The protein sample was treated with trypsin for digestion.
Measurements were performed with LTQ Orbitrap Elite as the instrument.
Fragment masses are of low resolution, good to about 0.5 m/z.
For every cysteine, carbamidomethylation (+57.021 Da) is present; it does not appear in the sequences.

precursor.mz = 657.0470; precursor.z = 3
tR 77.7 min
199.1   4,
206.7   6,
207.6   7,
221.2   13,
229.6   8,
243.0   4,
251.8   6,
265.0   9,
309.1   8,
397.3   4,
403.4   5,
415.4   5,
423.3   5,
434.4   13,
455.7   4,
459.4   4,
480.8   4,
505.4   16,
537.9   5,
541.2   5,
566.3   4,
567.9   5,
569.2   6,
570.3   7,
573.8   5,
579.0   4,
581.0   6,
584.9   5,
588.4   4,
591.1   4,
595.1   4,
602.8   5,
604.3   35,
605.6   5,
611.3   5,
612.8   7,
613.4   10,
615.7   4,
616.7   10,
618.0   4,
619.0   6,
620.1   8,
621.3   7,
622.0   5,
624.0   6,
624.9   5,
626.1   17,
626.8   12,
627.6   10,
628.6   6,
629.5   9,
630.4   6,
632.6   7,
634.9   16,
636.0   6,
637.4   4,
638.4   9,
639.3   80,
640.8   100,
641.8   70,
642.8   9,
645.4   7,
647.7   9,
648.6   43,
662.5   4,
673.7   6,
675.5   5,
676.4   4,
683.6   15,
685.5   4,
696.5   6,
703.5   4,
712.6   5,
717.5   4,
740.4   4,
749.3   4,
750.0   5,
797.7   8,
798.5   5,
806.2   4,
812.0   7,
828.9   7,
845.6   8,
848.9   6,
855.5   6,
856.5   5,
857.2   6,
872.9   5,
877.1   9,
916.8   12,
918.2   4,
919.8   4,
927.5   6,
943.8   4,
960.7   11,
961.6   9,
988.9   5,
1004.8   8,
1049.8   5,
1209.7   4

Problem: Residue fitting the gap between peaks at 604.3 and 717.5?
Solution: The interval measures 113.2 and matches leucine or isoleucine (L/I), residue mass 113.1.

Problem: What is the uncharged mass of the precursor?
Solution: Computed: 1968.119 Da. Method: (m/z − 1.00728) × 3.

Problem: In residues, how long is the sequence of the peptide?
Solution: Its length is 18 residues.

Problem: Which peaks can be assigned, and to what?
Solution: y4 = 434.4, y5 = 505.4, y6 = 604.3, y7 = 717.5, y8 = 845.6, y9 = 960.7, b7 = 797.7, b11²⁺ = 626.8, b12²⁺ = 683.6, y9 13C = 961.6

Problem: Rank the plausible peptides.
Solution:
#1 LKAEELIIVDQLVASEAK [99%]

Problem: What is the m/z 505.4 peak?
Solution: Ion: y5. m/z: 505.4. Corresponds to the last 5 residues (ASEAK), charge 1+.

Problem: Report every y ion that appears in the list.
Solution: y4, y5, y6, y7, y8 and y9.